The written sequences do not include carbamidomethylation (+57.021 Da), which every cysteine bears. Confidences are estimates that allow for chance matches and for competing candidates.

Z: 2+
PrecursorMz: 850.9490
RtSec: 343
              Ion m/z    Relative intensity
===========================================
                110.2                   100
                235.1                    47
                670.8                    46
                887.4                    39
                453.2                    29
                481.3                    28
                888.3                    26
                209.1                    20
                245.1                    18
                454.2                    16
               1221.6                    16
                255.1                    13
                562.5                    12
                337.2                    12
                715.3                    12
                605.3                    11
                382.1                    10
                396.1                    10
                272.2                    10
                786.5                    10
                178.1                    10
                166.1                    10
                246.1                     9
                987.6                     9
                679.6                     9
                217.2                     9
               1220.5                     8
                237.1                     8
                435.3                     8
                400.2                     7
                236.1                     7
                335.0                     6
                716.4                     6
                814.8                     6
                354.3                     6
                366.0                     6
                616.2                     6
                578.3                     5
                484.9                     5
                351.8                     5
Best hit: IMVHPHVTAVSEQPR 0.99
PTMs: none
Chemical formula: C74H121N23O21S
Monoisotopic mass: 1699.8828 Da
Mass error: +0.4 ppm
Intensity explained: 63%
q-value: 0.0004
Peaks accounted for: Imm-H (110.2), a2 (217.2), b2 (245.1), y2-NH3 (255.1), y2 (272.2), y3 (400.2), y8-H2O 2+ (435.3), a4 (453.2), b4 (481.3), y10 2+ (562.5), b5 (578.3), y5 (616.2), y12-H2O 2+ (670.8), y12 2+ (679.6), y6 or b6 (715.3), y7 (786.5), y8 (887.4), y8 iso1 (888.3), y11 (1220.5)

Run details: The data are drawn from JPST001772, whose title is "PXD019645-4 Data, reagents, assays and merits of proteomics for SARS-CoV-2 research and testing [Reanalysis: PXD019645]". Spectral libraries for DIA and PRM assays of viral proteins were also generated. The proteins were cleaved with trypsin. Run on Orbitrap Fusion Lumos. The fragment scans are low resolution (about ±0.5 m/z).